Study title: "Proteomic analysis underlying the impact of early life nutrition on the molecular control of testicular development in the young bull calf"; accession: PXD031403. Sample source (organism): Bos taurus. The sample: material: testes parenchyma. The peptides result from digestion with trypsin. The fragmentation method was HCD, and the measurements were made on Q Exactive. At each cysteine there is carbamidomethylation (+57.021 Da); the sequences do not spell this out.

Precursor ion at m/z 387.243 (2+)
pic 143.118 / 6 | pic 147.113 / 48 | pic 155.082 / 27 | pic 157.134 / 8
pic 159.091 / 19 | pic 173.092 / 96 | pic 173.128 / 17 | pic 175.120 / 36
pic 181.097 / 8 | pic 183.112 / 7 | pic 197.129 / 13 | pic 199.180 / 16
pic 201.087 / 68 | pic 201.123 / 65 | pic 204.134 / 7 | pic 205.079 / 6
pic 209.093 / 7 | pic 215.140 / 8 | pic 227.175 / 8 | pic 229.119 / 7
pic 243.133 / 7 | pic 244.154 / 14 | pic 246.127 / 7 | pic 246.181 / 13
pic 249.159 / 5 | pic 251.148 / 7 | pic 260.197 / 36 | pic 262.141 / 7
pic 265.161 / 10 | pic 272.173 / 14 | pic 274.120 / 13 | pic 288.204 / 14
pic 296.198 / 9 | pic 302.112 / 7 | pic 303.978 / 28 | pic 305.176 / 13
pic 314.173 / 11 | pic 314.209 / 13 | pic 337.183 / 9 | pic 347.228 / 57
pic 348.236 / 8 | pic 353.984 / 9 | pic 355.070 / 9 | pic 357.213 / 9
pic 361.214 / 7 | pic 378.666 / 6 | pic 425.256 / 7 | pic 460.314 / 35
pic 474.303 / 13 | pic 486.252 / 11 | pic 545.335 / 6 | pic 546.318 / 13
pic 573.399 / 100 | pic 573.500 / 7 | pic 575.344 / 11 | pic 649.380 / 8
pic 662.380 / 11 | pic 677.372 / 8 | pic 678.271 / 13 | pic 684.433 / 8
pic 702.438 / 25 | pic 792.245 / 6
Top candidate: AELISLK (confidence 98%)
Modified residues: none
Monoisotopic mass: 772.4695 Da
Backbone bonds with an ion: 6 of 6
Neutral mass: 772.471 Da
Assignments: 147.113: y1, 173.092: a2, 173.128: int IS-CO, 183.112: int IS-H2O, 199.180: int LI-CO, 201.087: b2, 201.123: int IS, 215.140: int EL-CO, 227.175: int LI, 243.133: int EL, 260.197: y2, 296.198: int LIS-H2O, 314.173: b3, 314.209: int LIS, 347.228: y3, 460.314: y4, 573.399: y5, 684.433: y6-H2O, 702.438: y6